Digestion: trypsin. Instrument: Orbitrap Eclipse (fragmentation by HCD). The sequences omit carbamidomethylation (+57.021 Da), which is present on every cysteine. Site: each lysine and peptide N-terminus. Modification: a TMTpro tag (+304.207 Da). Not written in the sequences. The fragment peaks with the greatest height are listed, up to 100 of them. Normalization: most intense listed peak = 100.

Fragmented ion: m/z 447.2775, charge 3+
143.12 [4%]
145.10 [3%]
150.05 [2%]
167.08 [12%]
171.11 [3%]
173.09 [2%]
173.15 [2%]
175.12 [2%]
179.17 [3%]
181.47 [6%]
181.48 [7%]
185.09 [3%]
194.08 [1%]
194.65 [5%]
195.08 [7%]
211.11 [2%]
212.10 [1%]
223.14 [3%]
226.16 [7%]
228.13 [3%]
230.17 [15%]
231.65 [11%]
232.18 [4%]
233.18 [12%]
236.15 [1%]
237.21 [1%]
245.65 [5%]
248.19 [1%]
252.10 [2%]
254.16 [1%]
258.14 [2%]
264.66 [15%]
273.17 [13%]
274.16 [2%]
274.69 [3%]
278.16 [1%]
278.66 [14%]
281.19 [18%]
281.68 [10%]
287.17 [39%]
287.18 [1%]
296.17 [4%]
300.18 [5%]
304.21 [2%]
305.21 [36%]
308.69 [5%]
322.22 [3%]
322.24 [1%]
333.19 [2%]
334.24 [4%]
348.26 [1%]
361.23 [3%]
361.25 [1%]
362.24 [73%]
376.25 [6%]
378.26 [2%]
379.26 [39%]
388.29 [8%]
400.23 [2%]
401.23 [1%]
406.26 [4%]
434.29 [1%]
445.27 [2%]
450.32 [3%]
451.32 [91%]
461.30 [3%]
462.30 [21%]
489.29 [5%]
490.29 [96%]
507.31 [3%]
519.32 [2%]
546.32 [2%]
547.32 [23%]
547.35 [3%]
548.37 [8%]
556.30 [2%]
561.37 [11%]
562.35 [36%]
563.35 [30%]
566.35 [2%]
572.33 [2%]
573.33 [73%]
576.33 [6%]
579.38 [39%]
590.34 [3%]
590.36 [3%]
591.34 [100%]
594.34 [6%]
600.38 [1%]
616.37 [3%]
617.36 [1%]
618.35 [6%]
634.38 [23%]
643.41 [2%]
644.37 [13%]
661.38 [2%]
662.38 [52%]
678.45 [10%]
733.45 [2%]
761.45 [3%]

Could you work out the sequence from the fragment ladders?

The precursor's neutral mass is 1338.811 Da, given m/z 447.2775 and charge 3+.

y ions read from the C-terminal end; the starting point is water plus a proton (19.018):
y1 451.32: +432.30 = K(+304.21)
y2 579.38: +128.06 = Q
y3 678.45: +99.07 = V
The whole peptide (MH+) lies 661.37 above the last y ion, matching residues left unassigned

Reading from the N-terminal end, the b series starts at a proton (1.007):
b1 362.24: +361.23 = G with the terminal +304.21
b2 490.29: +128.05 = Q
b3 591.34: +101.05 = T
b4 662.38: +71.04 = A
b5 761.45: +99.07 = V
Gap from the last b ion to MH+ - H2O: 560.36 = possibly K(+304.21) + Q

Matched to GQTAVQK, 1338.812 Da calc.

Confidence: 0.99
Assignments: {"591.34": "b3", "490.29": "b2", "451.32": "y1", "362.24": "b1", "573.33": "b3-18", "662.38": "b4", "579.38": "y2", "562.35": "y2-17", "305.21": "tag ion", "563.35": "a3", "634.38": "a4", "462.30": "a2", "644.37": "b4-18", "561.37": "y2-18", "678.45": "y3", "281.68": "y2-17^2", "226.16": "y1^2", "143.12": "internal AV-28", "334.24": "a1", "145.10": "internal TA-28", "171.11": "internal AV", "228.13": "internal VQ", "761.45": "b5", "173.09": "internal TA", "733.45": "a5", "434.29": "y1-17"}